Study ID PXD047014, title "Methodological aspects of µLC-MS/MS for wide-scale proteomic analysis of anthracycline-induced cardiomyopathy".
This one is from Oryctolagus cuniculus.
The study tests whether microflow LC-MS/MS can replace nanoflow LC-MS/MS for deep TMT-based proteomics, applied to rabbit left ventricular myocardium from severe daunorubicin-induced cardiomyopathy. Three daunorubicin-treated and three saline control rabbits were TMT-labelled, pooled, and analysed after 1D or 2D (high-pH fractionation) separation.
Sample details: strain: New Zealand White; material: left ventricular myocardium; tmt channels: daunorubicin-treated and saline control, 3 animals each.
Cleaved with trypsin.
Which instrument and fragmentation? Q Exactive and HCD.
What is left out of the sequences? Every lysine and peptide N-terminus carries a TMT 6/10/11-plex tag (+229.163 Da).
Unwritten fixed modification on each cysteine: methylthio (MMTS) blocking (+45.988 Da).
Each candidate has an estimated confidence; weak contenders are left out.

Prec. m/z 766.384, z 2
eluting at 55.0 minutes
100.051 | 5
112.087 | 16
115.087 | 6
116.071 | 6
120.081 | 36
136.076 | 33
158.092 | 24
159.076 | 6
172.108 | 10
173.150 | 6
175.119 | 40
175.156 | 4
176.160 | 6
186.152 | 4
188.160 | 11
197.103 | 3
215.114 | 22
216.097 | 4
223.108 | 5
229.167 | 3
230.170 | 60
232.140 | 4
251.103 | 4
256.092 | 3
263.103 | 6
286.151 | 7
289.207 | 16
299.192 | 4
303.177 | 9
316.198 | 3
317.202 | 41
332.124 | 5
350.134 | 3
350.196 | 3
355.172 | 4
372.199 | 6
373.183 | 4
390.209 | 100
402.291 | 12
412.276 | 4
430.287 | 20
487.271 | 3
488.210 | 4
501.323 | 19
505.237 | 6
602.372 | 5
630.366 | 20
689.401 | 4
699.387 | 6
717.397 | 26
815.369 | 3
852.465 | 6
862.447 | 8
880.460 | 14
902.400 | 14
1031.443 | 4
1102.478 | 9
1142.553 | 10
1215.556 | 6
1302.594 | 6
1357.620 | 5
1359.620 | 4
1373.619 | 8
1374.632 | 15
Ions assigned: {"R-NH3 immonium": 112.087, "F immonium": 120.081, "Y immonium": 136.076, "y1-NH3+": 158.092, "internal SA": 159.076, "y1+": 175.119, "y2-NH3+": 215.114, "internal SAG": 216.097, "internal SY-CO": 223.108, "cleaved tag": 230.170, "y2+": 232.140, "internal SY": 251.103, "internal FD": 263.103, "y3-NH3+": 286.151, "a1+": 289.207, "y3+": 303.177, "b1+": 317.202, "internal FDS-H2O": 332.124, "internal FDS": 350.134, "y4-H2O+": 372.199, "y4-NH3+": 373.183, "y4+": 390.209, "a2+": 402.291, "b2-H2O+": 412.276, "b2+": 430.287, "y5-NH3+": 488.210, "b3+": 501.323, "y5+": 505.237, "a4+": 602.372, "b4+": 630.366, "a5+": 689.401, "b5-H2O+": 699.387, "b5+": 717.397, "y7+": 815.369, "a6+": 852.465, "b6-H2O+": 862.447, "b6+": 880.460, "y8+": 902.400, "y9+": 1031.443, "y10+": 1102.478, "b8+": 1142.553, "y11+": 1215.556}
Peptide: SLAESYFDSAGR (high, 99%)
Mods: only the fixed ones; Chemical formula: C64[13C]4H103N16[15N]O23; Share of listed intensity explained: 84%; Bonds covered: 11 of 11; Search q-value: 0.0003; Source protein: Glutathione S-transferase LANCL1 (LANCL1, G1TE96); Location: 16-27; Protein's organism: Oryctolagus cuniculus; Observed mass: 1530.753 Da